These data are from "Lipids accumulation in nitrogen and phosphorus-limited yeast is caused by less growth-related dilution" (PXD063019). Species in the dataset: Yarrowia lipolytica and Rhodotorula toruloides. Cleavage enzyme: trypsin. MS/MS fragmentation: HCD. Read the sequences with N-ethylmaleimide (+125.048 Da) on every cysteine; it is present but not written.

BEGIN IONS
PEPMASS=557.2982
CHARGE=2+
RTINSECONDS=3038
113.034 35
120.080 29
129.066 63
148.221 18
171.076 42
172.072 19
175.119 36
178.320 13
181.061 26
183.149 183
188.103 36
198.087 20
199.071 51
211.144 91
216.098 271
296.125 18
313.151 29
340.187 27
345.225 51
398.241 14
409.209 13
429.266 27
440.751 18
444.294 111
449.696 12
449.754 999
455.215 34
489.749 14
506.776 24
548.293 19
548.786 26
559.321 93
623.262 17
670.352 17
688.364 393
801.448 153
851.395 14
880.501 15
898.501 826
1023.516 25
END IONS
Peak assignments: 175.119 -> y1 +R | 345.225 -> y3 +GI | 444.294 -> y4 +V | 559.321 -> y5 +D | 688.364 -> y6 +E | 801.448 -> y7 +I | 898.501 -> y8 +P | 449.754 -> y8(2+) | 506.776 -> y9(2+) +N | 216.098 -> b2 +TN | 313.151 -> b3 +P | 670.352 -> y6-H2O | 440.751 -> y8-H2O(2+) | 198.087 -> b2-H2O | 199.071 -> b2-NH3 | 296.125 -> b3-NH3 | 409.209 -> b4-NH3 | 188.103 -> a2 | 548.293 -> prec-H2O(2+) | 548.786 -> prec-NH3(2+) | 183.149 -> internal-PI-CO | 211.144 -> internal-PI | 340.187 -> internal-PIE | 455.215 -> internal-PIED
Best candidate: TNPIEDVGIR
How sure: very high, 99%
Modifications: none; Molecular formula: C47H80N14O17; Precursor error: -0.7 ppm; Explained intensity: 90%; Backbone bonds with an ion: 8 of 9; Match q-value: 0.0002; Precursor neutral mass: 1112.582 Da; Order not shown by the fragments: G8-I9